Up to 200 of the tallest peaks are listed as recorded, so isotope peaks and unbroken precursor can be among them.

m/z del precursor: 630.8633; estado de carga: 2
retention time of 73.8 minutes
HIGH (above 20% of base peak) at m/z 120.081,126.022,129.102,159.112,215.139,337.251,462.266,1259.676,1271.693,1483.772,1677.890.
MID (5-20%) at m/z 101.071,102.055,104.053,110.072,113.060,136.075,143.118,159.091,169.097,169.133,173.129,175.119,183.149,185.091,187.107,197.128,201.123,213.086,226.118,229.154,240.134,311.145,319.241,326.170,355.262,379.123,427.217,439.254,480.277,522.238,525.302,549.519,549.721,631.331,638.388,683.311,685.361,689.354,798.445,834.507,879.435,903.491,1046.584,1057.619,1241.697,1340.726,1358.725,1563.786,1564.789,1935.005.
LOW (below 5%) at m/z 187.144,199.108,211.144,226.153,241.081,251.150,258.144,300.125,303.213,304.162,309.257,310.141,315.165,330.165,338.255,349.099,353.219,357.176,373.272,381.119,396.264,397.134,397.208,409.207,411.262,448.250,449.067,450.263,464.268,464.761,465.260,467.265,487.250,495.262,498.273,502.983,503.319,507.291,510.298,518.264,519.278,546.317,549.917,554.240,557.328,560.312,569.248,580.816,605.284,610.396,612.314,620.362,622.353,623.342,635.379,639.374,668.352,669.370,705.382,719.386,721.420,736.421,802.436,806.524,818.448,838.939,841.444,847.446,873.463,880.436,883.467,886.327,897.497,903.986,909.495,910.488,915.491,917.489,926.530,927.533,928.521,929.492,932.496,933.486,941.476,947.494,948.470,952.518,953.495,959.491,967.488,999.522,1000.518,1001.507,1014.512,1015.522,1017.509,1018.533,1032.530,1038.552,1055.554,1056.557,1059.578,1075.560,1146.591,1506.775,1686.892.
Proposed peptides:
  KAPLDIPVPDPV - 90%
Elemental formula: C59H97N13O17
Calculated mass: 1259.7125 Da
Mass error: -0.4 ppm
Protein match: Proteasome activator complex subunit 1 (Psme1, P97371)
Species: Mus musculus
Precursor neutral mass: 1259.712 Da
Ions assigned: 197.128 y2-H2O | 215.139 y2 | 330.165 y3 | 409.207 y4-H2O | 427.217 y4 | 507.291 b5-H2O | 525.302 b5 | 610.396 a6 | 622.353 precursor-NH3 2+ | 623.342 y6 | 638.388 b6 | 736.421 y7 | 834.507 b8 | 1046.584 b10

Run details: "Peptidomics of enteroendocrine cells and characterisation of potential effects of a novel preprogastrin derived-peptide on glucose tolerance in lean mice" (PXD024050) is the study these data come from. The sample was obtained from Mus musculus. Peptidomics of mouse enteroendocrine cells (FACS-purified NeuroD1/YFP-positive cells), gastrointestinal tissue and primary intestinal culture supernatants to identify novel gut-derived peptides. Designs include regional comparison along the gut, basal versus forskolin/IBMX/glucose-stimulated secretion, and lean versus high fat diet-fed mice. Selected candidate peptides were then tested in vivo for effects on glucose tolerance. No protease digestion was performed before the peptides were measured. Mass spectrometer: Q Exactive.